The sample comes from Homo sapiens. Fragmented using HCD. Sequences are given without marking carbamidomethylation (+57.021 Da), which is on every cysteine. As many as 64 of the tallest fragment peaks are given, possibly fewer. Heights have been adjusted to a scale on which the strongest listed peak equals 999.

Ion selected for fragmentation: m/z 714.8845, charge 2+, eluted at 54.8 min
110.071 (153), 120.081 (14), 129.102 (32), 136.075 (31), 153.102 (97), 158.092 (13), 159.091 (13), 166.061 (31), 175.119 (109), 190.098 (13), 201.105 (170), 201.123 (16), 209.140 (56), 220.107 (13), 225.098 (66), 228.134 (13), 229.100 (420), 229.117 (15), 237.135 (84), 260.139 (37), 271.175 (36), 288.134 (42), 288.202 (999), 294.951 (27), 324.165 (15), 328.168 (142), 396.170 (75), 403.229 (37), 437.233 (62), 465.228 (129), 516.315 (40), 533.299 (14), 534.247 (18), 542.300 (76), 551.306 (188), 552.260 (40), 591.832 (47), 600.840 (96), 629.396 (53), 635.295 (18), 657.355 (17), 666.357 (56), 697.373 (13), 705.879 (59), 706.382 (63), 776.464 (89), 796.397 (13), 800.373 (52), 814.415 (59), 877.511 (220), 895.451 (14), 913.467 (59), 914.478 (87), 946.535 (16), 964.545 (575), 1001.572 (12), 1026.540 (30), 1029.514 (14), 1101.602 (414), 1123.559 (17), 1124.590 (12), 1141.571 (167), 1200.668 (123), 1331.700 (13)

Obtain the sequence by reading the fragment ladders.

Precursor m/z 714.8845 at 2+ works out to 1427.754 Da neutral mass.

Take water plus a proton (19.018) as the start and read the y series from the C-terminus:
y1 175.119: +156.101 = R
y2 288.202: +113.083 = L/I
y3 403.229: +115.027 = D
y4 516.315: +113.086 = L/I
y5 629.396: +113.081 = L/I
y6 776.464: +147.068 = F
y7 877.511: +101.047 = T
y8 964.545: +87.034 = S
y9 1101.602: +137.057 = H
y10 1200.668: +99.066 = V
y11 1331.700: +131.032 = M
Last y ion to MH+: 97.06 = P

From a start of one proton (1.007), the b ions read from the N-terminal end:
b2 229.100: +228.093 = a gap, perhaps D + L/I, or E + V, or M + P, or N + N
b3 328.168: +99.068 = V
b4 465.228: +137.060 = H
b5 552.260: +87.032 = S
b7 800.373: +248.113 = a gap, perhaps F + T
b8 913.467: +113.094 = L/I
b9 1026.540: +113.073 = L/I
b10 1141.571: +115.031 = D
Step from the last b ion to MH+ less water: 269.18 = a gap, perhaps L/I + R

The match is PMVHSTFLIDLR (calculated mass 1427.760 Da). The masses do not tell L from I, so that choice is not read from the ladders.

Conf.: 99%
Peaks accounted for: imm. H 110.07; imm. F 120.08; y1-17 158.09; y1 175.12; a2 201.11; internal ID-28 201.12; internal VH-28 209.14; internal HS 225.10; b2 229.10; internal ID 229.12; internal VH 237.14; y2-17 271.18; y2 288.20; internal VHS 324.17; b3 328.17; y3 403.23; a4 437.23; b4 465.23; y4 516.32; b5-18 534.25; y9-18^2 542.30; y9^2 551.31; b5 552.26; y10-18^2 591.83; y10^2 600.84; y5 629.40; b6-18 635.30; y11-18^2 657.36; y11^2 666.36; prec-18^2 705.88; prec-18^2 13C 706.38; y6 776.46; b7 800.37; y7 877.51; b8-18 895.45; b8 913.47; y8-18 946.54; y8 964.55; b9 1026.54; y9 1101.60; b10-18 1123.56; b10 1141.57; y10 1200.67; y11 1331.70